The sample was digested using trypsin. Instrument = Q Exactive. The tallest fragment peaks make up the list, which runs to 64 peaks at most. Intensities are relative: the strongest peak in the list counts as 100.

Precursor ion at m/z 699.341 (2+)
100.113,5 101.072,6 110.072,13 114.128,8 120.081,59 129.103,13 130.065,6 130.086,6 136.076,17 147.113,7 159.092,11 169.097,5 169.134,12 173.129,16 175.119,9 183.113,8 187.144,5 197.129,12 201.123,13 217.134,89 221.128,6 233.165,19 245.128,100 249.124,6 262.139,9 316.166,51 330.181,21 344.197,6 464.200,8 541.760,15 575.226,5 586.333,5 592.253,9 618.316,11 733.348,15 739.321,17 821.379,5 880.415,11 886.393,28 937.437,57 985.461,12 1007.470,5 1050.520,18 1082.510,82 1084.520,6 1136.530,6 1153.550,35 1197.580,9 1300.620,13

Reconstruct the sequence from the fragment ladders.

Neutral mass 1396.667 Da (precursor m/z 699.341, 2+).

y ions read from the C-terminal end; the starting point is water plus a proton (19.018):
y1 147.113: +128.095 = K
y2 262.139: +115.026 = D
y4 464.200: +202.061 = tentatively A + M, or C + V, or D + S, order unknown
y5 592.253: +128.053 = Q
y6 739.321: +147.068 = F
y7 886.393: +147.072 = F
y8 985.461: +99.068 = V
y9 1082.510: +97.049 = P
y10 1153.550: +71.040 = A
y11 1300.620: +147.070 = F
Last y ion to whole peptide (MH+): 97.05 = P

b ladder, starting at 1.007 for a proton, read from the N-terminus:
b2 245.128: +244.121 = tentatively F + P, or L/I + M, order unknown
b3 316.166: +71.038 = A
b? 1136.530: +820.364 = a stretch that the mass alone does not identify
From: last b ion; to: whole peptide (MH+ - H2O); difference: 243.13 = tentatively D + K, or R + S, order unknown

So far the sequence reads PFAPVFFQ<202.061>DK, with masses in place of the unread parts.

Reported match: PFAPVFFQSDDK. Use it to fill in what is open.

202.061: SD, 202.059 by calculation
The peptide's calculated mass is 1396.666 Da.

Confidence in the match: 0.99
Fragment ions: 101.072 imm Q | 120.081 imm F | 129.103 y(1)-H2O | 130.086 y(1)-NH3 | 147.113 y(1) | 169.097 internal-AP | 169.134 internal-PV-CO | 197.129 internal-PV | 217.134 a(2) | 245.128 b(2) | 262.139 y(2) | 316.166 b(3) | 344.197 internal-PVF | 464.200 y(4) | 541.760 y(9) 2+ | 575.226 y(5)-NH3 | 592.253 y(5) | 739.321 y(6) | 886.393 y(7) | 985.461 y(8) | 1082.510 y(9) | 1136.530 b(10) | 1153.550 y(10) | 1300.620 y(11)